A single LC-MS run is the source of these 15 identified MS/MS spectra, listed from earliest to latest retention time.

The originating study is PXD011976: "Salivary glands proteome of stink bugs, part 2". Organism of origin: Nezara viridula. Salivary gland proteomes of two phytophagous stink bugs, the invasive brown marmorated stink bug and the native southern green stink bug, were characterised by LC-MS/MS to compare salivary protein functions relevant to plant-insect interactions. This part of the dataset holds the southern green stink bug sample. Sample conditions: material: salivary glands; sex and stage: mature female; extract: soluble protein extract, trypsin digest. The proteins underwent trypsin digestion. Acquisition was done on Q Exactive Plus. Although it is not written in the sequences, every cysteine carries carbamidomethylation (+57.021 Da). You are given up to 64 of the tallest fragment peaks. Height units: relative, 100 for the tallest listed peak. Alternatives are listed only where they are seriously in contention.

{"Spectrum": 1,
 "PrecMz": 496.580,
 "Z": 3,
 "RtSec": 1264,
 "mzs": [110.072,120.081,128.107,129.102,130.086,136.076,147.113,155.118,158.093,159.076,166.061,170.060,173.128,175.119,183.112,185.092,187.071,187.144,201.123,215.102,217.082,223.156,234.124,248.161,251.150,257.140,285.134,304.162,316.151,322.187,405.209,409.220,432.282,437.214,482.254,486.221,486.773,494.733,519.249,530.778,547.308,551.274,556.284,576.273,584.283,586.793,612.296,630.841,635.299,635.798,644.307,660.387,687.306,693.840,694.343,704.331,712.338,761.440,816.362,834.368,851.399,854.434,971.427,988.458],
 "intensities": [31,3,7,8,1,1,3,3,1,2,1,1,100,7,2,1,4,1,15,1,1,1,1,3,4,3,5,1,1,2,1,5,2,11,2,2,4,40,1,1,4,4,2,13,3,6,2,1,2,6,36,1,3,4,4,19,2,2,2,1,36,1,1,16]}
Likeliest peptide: TVDAIHFQGNTER
Estimated confidence: 0.99
Lower-ranked matches: none
Elemental formula: C63H98N20O22 | Bond coverage: 12 of 12 | Observed mass: 1486.718 Da | Residues whose order the peaks leave open: none
Labelled peaks: a2 at 173.128, y8++ at 494.733, y7 at 851.399, y11++ at 644.307, immonium H at 110.072, y6 at 704.331, y8 at 988.458, b2 at 201.123, y5 at 576.273, DAIH internal at 437.214, y1 at 175.119, y10++ at 586.793, y11-NH3++ at 635.798, HF internal at 285.134, y9++ at 551.274, DA internal at 187.071, y12++ M+1 at 694.343, y12++ at 693.840, IH internal at 251.150, y6-NH3 at 687.306, HF-CO internal at 257.140, immonium F at 120.081, y11-H2O++ at 635.299, y8-NH3++ at 486.221, DA-CO internal at 159.076, b2-H2O at 183.112, AIH internal at 322.187, VD internal at 215.102, y3 at 405.209, b3 at 316.151, IH-CO internal at 223.156, y8-NH3 at 971.427, y2 at 304.162, y1-NH3 at 158.093, y7-NH3 at 834.368, y4 at 519.249

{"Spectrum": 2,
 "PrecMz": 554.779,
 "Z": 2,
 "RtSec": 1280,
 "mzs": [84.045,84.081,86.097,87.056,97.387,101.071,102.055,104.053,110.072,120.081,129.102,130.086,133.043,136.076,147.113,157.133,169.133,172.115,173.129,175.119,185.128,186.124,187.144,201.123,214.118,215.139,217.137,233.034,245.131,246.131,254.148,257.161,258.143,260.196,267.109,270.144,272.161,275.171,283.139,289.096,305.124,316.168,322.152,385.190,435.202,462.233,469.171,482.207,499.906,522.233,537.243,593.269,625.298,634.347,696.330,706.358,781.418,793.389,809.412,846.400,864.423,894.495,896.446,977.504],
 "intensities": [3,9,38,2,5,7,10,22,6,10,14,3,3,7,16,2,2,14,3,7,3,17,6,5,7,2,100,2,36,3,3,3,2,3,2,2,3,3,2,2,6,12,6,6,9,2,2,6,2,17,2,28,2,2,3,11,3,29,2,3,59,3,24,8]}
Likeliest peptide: MLASLASCQK
Estimated confidence: 0.99
Lower-ranked matches: none
Elemental formula: C45H81N13O15S2 | Bond coverage: 9 of 9 | Observed mass: 1107.543 Da | Residues whose order the peaks leave open: none
Labelled peaks: a2 at 217.137, y8 at 864.423, immonium L/I at 86.097, b2 at 245.131, y7 at 793.389, y5 at 593.269, immonium M at 104.053, y4 at 522.233, y1 at 147.113, y1-H2O at 129.102, b3 at 316.168, y6 at 706.358, immonium K-NH3 at 84.081, y3 at 435.202, y9 at 977.504, immonium Q at 101.071, b4-H2O at 385.190, SL internal at 201.123, y1-NH3 at 130.086, immonium Q-NH3 at 84.045, LAS-H2O internal at 254.148, immonium C(cam) at 133.043, SL-CO internal at 173.129, LA internal at 185.128, y2 at 275.171, LAS internal at 272.161, y2-H2O at 257.161, y2-NH3 at 258.143, CQ internal at 289.096, LA-CO internal at 157.133

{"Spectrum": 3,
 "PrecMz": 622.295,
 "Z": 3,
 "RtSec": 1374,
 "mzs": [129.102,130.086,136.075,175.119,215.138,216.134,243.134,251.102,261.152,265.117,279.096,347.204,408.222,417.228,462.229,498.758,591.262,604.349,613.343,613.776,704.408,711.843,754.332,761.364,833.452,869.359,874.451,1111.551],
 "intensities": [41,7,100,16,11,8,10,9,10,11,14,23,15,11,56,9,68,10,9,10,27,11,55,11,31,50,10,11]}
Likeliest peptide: KPHVEIEYDYEDTAR
Estimated confidence: 0.99
Lower-ranked matches: none
Elemental formula: C82H121N21O29 | Bond coverage: 8 of 14 | Observed mass: 1863.863 Da | Residues whose order the peaks leave open: K1-I6, T13-A14
Labelled peaks: immonium Y at 136.075, y5 at 591.262, y4 at 462.229, y6 at 754.332, y7 at 869.359, b7 at 833.452, b6 at 704.408, y3 at 347.204, y1 at 175.119, b7-H2O++ at 408.222, YD internal at 279.096, b9 at 1111.551, b7++ at 417.228, EI-CO internal at 215.138, EI internal at 243.134, b8++ at 498.758, YD-CO internal at 251.102

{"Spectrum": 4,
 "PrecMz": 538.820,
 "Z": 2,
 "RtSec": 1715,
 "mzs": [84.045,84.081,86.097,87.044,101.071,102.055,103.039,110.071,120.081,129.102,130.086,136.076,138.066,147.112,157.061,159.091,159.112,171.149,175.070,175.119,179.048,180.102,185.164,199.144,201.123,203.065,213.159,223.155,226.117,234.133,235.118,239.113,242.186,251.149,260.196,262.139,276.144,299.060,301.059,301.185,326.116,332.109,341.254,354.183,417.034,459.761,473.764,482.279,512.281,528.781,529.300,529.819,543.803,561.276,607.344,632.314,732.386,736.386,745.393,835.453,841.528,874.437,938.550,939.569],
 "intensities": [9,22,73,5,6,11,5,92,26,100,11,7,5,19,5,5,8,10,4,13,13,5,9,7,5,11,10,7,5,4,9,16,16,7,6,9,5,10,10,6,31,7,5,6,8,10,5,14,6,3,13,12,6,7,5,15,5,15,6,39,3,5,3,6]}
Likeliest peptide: LKVEEAFLK
Estimated confidence: 0.99
Lower-ranked matches: none
Elemental formula: C51H85N11O14 | Bond coverage: 6 of 8 | Observed mass: 1075.625 Da | Residues whose order the peaks leave open: E5-F7
Labelled peaks: y1-H2O at 129.102, immonium L/I at 86.097, y7 at 835.453, immonium F at 120.081, immonium K-NH3 at 84.081, y1 at 147.112, b2 at 242.186, y6 at 736.386, y8++ at 482.279, p-H2O++ at 529.819, immonium E at 102.055, y1-NH3 at 130.086, immonium E-H2O at 84.045, y2 at 260.196, b3 at 341.254, y8-NH3++ at 473.764, y5 at 607.344

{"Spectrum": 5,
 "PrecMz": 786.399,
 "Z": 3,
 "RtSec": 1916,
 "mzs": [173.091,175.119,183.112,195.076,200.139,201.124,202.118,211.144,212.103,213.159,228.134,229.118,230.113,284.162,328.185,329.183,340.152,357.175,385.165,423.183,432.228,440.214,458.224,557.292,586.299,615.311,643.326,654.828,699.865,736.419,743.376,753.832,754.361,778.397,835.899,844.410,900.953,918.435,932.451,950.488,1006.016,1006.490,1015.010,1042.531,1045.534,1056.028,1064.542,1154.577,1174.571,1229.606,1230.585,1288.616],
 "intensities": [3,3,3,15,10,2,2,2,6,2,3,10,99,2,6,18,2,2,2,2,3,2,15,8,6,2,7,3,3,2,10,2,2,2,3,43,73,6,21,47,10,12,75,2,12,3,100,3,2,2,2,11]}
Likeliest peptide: TQVEVLDSSLNPRPEQNFQR
Estimated confidence: 0.99
Lower-ranked matches: none
Elemental formula: C100H161N31O35 | Bond coverage: 11 of 19 | Observed mass: 2356.175 Da | Residues whose order the peaks leave open: T1-Q2, D7-S8, P12-R13, P14-Q19
Labelled peaks: y18++ at 1064.542, b2 at 230.113, y17++ at 1015.010, y15++ at 900.953, y16++ at 950.488, y14++ at 844.410, b3 at 329.183, b4 at 458.224, y17-NH3++ at 1006.490, y12++ at 743.376, QV-CO internal at 200.139, VE internal at 229.118, b5 at 557.292, y10++ at 643.326, y9++ at 586.299, b2-H2O at 212.103, VEV internal at 328.185, y7 at 918.435, QV internal at 228.134, y14-NH3++ at 835.899, y9-NH3 at 1154.577, y11++ at 699.865, y1 at 175.119, SL-H2O internal at 183.112, y18-NH3++ at 1056.028, QVE internal at 357.175, SL internal at 201.124, a2 at 202.118, b4-H2O at 440.214, VL internal at 213.159

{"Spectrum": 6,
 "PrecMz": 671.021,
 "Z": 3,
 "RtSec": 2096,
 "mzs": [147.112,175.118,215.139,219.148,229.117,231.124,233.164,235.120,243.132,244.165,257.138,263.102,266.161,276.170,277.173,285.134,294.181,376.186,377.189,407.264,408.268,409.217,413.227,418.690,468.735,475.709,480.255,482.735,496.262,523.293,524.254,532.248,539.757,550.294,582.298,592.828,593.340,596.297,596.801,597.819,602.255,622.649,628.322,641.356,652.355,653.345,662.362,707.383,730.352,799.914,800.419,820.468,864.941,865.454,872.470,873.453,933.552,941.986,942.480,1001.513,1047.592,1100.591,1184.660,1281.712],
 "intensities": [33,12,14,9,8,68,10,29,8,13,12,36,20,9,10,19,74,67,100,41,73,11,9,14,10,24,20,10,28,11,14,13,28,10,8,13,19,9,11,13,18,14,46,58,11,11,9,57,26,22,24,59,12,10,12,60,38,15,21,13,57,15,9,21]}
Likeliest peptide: KHFSTEPHNLLNLASFR
Estimated confidence: 0.99
Lower-ranked matches: none
Elemental formula: C91H139N27O25 | Bond coverage: 13 of 16 | Observed mass: 2010.041 Da | Residues whose order the peaks leave open: S4-E6, S15-F16
Labelled peaks: y15++ at 873.453, y7 at 820.468, y11++ at 641.356, y6 at 707.383, y9 at 1047.592, y16+++ at 628.322, y8 at 933.552, b9++ at 539.757, b6 at 730.352, y14++ M+1 at 800.419, y14++ at 799.914, y11 at 1281.712, y16++ M+1 at 942.480, b2 at 266.161, y4 at 480.255, y5 at 593.340, y16++ at 941.986, y10++ at 592.828, y15-NH3++ at 864.941, y1 at 175.118, b10++ M+1 at 596.801, y3 at 409.217, b8++ at 482.735, b10++ at 596.297, y10 at 1184.660, b3 at 413.227

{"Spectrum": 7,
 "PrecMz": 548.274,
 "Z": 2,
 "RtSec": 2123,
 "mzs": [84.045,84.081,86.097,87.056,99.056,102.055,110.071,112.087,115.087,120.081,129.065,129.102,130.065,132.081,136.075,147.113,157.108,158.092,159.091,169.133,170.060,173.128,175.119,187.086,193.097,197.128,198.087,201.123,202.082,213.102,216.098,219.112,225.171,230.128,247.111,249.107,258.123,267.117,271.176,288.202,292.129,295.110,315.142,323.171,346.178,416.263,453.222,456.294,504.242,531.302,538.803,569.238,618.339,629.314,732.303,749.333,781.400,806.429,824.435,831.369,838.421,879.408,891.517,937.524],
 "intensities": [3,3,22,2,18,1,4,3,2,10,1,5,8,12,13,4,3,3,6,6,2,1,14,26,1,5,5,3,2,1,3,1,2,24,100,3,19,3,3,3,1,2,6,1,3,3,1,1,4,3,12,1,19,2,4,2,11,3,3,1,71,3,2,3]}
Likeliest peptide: AWGYAMQLR
Estimated confidence: 0.99
Lower-ranked matches: none
Elemental formula: C50H74N14O12S | Bond coverage: 6 of 8 | Observed mass: 1094.533 Da | Residues whose order the peaks leave open: A1-W2, A5-M6
Labelled peaks: y7 at 838.421, a2 at 230.128, immonium L/I at 86.097, y5 at 618.339, b2 at 258.123, y1 at 175.119, immonium Y at 136.075, y6 at 781.400, immonium W at 159.091, b3 at 315.142, y8-NH3++ at 504.242, immonium Q-NH3 at 84.045, y1-H2O at 157.108, y1-NH3 at 158.092, y2 at 288.202, y2-NH3 at 271.176, y3 at 416.263, immonium R-NH3 at 112.087, GYA internal at 292.129

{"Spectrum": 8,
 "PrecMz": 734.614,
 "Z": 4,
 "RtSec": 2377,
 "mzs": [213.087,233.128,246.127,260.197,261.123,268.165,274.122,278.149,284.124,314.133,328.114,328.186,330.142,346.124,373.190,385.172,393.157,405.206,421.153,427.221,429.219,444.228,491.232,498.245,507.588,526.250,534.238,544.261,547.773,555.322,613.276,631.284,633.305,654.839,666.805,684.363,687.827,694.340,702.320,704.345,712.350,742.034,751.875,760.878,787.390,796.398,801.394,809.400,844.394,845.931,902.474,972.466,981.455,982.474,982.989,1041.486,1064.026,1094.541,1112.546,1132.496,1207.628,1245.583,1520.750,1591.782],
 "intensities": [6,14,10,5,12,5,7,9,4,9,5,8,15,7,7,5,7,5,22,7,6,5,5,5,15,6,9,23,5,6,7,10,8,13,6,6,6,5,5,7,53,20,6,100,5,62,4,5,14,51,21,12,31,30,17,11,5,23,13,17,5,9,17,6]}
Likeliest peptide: VVETDPAPYCIVAPDTIIHCEGTHIK
Estimated confidence: 0.99
Lower-ranked matches: none
Elemental formula: C129H203N33O41S2 | Bond coverage: 17 of 25 | Observed mass: 2934.427 Da | Residues whose order the peaks leave open: V1-E3, T4-D5, P6-A7, P14-D15, G22-H24, I25-K26
Labelled peaks: y13++ at 760.878, y14++ at 796.398, b7 at 712.350, y15++ at 845.931, y8 at 981.455, y9 at 1094.541, b5 at 544.261, PYC internal at 421.153, y16++ at 902.474, y19+++ at 742.034, y13 at 1520.750, b10 at 1132.496, y13+++ at 507.588, PY-CO internal at 233.128, y7 at 844.394, y11++ at 654.839, y19++ at 1112.546, b9 at 972.466, PY internal at 261.123, CI-CO internal at 246.127, PYCI internal at 534.238, b11 at 1245.583, TDP internal at 314.133, PYCIV internal at 633.305, b3 at 328.186, PYCIVA internal at 704.345, ETD internal at 346.124, PDTI internal at 427.221, CI internal at 274.122, CIV internal at 373.190, y13-H2O++ at 751.875, y6 at 684.363, y5 at 555.322, DP internal at 213.087, y14 at 1591.782, b5-H2O at 526.250, b7-H2O at 694.340, y14-H2O++ at 787.390, y10 at 1207.628, y18++ at 1064.026, b8 at 809.400, y8++ at 491.232, CIVA internal at 444.228, y2 at 260.197, TDPA internal at 385.172, ETD-H2O internal at 328.114, y9++ at 547.773, VAP internal at 268.165, DPA internal at 284.124

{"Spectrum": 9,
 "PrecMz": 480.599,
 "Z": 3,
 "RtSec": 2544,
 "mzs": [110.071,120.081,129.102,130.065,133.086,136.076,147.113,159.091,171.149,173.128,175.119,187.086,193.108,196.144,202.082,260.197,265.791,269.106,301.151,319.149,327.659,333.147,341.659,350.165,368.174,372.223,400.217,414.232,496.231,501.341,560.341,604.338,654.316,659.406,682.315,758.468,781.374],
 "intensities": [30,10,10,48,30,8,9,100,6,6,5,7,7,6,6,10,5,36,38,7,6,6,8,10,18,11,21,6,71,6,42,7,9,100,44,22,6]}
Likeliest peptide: HMVQWVVSNVLK
Estimated confidence: 0.99
Lower-ranked matches: none
Elemental formula: C66H106N18O16S | Bond coverage: 8 of 11 | Observed mass: 1438.775 Da | Residues whose order the peaks leave open: H1-M2, S8-V10
Labelled peaks: immonium W at 159.091, y6 at 659.406, b4 at 496.231, b5 at 682.315, y5 at 560.341, VSN internal at 301.151, b2 at 269.106, immonium H at 110.071, y7 at 758.468, VVSN internal at 400.217, b3 at 368.174, y1-H2O at 129.102, y2 at 260.197, b3-H2O at 350.165, y1 at 147.113, a5 at 654.316, b5++ at 341.659, SNVL internal at 414.232, b5-NH3++ at 333.147, b6 at 781.374, SN internal at 202.082

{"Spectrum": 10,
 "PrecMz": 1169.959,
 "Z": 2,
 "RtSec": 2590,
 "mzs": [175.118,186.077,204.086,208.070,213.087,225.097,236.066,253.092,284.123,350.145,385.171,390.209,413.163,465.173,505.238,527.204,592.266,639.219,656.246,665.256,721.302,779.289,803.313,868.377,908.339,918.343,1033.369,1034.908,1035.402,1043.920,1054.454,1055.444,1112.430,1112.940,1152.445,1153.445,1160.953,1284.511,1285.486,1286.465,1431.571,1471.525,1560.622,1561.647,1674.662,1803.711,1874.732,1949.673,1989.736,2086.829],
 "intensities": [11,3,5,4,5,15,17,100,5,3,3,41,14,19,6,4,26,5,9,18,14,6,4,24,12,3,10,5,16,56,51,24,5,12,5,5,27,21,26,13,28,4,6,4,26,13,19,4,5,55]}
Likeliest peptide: DHPDAENEFDDWFESDSQR
Estimated confidence: 0.99
Lower-ranked matches: none
Elemental formula: C99H131N27O40 | Bond coverage: 16 of 18 | Observed mass: 2337.903 Da | Residues whose order the peaks leave open: S17-Q18
Labelled peaks: b2 at 253.092, y17++ at 1043.920, y17 at 2086.829, y8 at 1054.454, y3 at 390.209, y11 at 1431.571, p-H2O++ at 1160.953, y5 at 592.266, y13 at 1674.662, b11 at 1285.486, y7 at 868.377, y10 at 1284.511, b4 at 465.173, y15 at 1874.732, b6 at 665.256, y17-NH3++ at 1035.402, a2 at 225.097, y6 at 721.302, PDAE internal at 413.163, y14 at 1803.711, b8 at 908.339, y18++ M+1 at 1112.940, y1 at 175.118, PDAENE internal at 656.246, y4 at 505.238, b7 at 779.289, y12 at 1560.622, y16 at 1989.736, y17-H2O++ at 1034.908, y18++ at 1112.430, b10-H2O M+1 at 1153.445, b10-H2O at 1152.445, PD internal at 213.087, PDA internal at 284.123, PDAEN internal at 527.204, b16 at 1949.673, b12 at 1471.525, b3 at 350.145

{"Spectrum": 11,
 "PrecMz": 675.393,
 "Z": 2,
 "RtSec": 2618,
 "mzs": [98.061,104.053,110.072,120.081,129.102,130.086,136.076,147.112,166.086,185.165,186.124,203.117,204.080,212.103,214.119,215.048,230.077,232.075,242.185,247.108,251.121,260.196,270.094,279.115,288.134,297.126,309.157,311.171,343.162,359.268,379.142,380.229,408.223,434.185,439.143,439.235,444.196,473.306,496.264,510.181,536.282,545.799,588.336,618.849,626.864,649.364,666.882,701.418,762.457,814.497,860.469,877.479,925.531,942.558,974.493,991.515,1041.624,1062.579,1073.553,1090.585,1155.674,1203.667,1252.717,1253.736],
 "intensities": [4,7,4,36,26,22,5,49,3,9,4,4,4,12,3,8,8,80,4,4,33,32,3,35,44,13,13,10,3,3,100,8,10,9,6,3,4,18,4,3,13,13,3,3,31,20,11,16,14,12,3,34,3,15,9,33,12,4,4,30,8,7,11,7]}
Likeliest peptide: PPNVQILDNVLK
Estimated confidence: 0.99
Lower-ranked matches: none
Elemental formula: C61H104N16O18 | Bond coverage: 11 of 11 | Observed mass: 1348.771 Da | Residues whose order the peaks leave open: none
Labelled peaks: y1 at 147.112, b8 at 877.479, b9 at 991.515, y2 at 260.196, y11++ at 626.864, b10 at 1090.585, y1-H2O at 129.102, y1-NH3 at 130.086, b6 at 649.364, y4 at 473.306, y6 at 701.418, y8 at 942.558, b7 at 762.457, b3 at 309.157, b5 at 536.282, y9 at 1041.624, y7 at 814.497, PN internal at 212.103, p-NH3++ at 666.882, y11 at 1252.717, PNV internal at 311.171, b4 at 408.223, b9-NH3 at 974.493, y10 at 1155.674, a4 at 380.229, DN internal at 230.077, b11 at 1203.667, b10-NH3 at 1073.553, NV-CO internal at 186.124, y2-H2O at 242.185, NV internal at 214.119, y8-NH3 at 925.531, y5 at 588.336, y3 at 359.268, LDN internal at 343.162

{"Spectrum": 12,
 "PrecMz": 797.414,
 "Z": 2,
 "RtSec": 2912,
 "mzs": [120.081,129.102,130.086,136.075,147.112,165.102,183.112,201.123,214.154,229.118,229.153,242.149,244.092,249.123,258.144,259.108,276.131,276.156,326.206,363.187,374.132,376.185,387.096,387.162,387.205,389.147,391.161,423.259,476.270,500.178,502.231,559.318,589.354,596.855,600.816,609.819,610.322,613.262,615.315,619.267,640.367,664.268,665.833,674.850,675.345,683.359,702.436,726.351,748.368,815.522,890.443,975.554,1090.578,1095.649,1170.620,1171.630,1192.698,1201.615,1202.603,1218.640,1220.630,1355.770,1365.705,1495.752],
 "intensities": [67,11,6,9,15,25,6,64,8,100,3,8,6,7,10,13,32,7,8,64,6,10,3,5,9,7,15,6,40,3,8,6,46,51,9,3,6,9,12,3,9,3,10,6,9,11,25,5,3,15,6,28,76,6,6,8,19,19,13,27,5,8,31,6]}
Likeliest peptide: VEFQDCLLLLSEK
Estimated confidence: 0.99
Lower-ranked matches: none
Elemental formula: C71H116N16O23S | Bond coverage: 11 of 12 | Observed mass: 1592.813 Da | Residues whose order the peaks leave open: V1-E2
Labelled peaks: b2 at 229.118, y9 at 1090.578, immonium F at 120.081, a2 at 201.123, y3 at 363.187, y5 at 589.354, y4 at 476.270, FQ internal at 276.131, y11 at 1365.705, y8 at 975.554, y10 at 1218.640, y6 at 702.436, y10-NH3 at 1201.615, y7 at 815.522, FQD internal at 391.161, y1 at 147.112, y1-H2O at 129.102, y11++ at 683.359, y2-H2O at 258.144, b3 at 376.185, y11-NH3++ M+1 at 675.345, y10-H2O++ at 600.816, CLL internal at 387.205, DCLL internal at 502.231, y2 at 276.156, DCL internal at 389.147, y11-NH3++ at 674.850, QD internal at 244.092, y1-NH3 at 130.086, y10++ at 609.819, b5 at 619.267

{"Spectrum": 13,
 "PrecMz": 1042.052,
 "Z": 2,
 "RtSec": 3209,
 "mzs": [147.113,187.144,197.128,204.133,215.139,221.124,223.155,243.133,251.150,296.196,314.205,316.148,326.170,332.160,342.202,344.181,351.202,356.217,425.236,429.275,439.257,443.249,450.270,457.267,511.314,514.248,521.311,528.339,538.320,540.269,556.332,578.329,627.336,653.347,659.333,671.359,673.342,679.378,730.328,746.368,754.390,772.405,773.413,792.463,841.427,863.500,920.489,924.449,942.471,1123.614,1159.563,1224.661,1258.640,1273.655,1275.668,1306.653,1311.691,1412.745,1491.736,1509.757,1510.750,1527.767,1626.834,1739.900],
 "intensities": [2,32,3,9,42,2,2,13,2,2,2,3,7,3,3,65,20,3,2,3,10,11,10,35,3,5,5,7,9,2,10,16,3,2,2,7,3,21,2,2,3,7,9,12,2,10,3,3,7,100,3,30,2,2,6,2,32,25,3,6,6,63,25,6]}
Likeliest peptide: TLELVDTSTPYALTGAVFGK
Estimated confidence: 0.99
Lower-ranked matches: none
Elemental formula: C95H151N21O31 | Bond coverage: 17 of 19 | Observed mass: 2082.089 Da | Residues whose order the peaks leave open: T1-L2, P10-Y11
Labelled peaks: y11 at 1123.614, b3 at 344.181, y15 at 1527.767, b2 at 215.139, b4 at 457.267, a2 at 187.144, y13 at 1311.691, y12 at 1224.661, y16 at 1626.834, y14 at 1412.745, y7 at 679.378, y3 at 351.202, y6 at 578.329, LE internal at 243.133, y8 at 792.463, b4-H2O at 439.257, y9 at 863.500, b5 at 556.332, y4 at 450.270, y2 at 204.133, b5-H2O at 538.320, b7 at 772.405, a5 at 528.339, b6 at 671.359, b3-H2O at 326.170, b9-H2O at 942.471, y15-NH3 at 1510.750, y15-H2O at 1509.757, y17 at 1739.900, y5 at 521.311, LEL internal at 356.217, ELV internal at 342.202, VDT internal at 316.148, b2-H2O at 197.128, PYA internal at 332.160, b7-H2O at 754.390, b6-H2O at 653.347, b8-H2O at 841.427, y1 at 147.113

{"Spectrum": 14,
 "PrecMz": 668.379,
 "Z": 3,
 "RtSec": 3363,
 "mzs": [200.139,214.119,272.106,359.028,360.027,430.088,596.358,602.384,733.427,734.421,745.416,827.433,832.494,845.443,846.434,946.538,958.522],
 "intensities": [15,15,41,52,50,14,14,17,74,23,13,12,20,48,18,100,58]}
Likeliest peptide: KTGLTSEQLVNVMTQILK
Estimated confidence: 0.90
Lower-ranked matches: none
Elemental formula: C87H155N23O28S | Bond coverage: 6 of 17 | Observed mass: 2002.115 Da | Residues whose order the peaks leave open: K1-Q8, T14-K18
Labelled peaks: y8 at 946.538, y6 at 733.427, b9 at 958.522, b8 at 845.443, y7 at 832.494, y5 at 602.384, VN internal at 214.119, b8-H2O at 827.433

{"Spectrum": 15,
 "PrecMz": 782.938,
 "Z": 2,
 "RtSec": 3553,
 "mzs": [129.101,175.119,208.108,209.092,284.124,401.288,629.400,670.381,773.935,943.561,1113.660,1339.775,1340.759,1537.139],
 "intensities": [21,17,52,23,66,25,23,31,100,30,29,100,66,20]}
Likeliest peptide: QPPEGLNSLIDLLR
Estimated confidence: 0.90
Lower-ranked matches: none
Elemental formula: C69H117N19O22 | Bond coverage: 6 of 13 | Observed mass: 1563.861 Da | Residues whose order the peaks leave open: Q1-P2, P3-E4, G5-L6, N7-L9, I10-D11
Labelled peaks: y12 at 1339.775, p-H2O++ at 773.935, PEG internal at 284.124, b2-H2O at 208.108, y12++ at 670.381, y8 at 943.561, y10 at 1113.660, y3 at 401.288, b2-NH3 at 209.092, y5 at 629.400, y1 at 175.119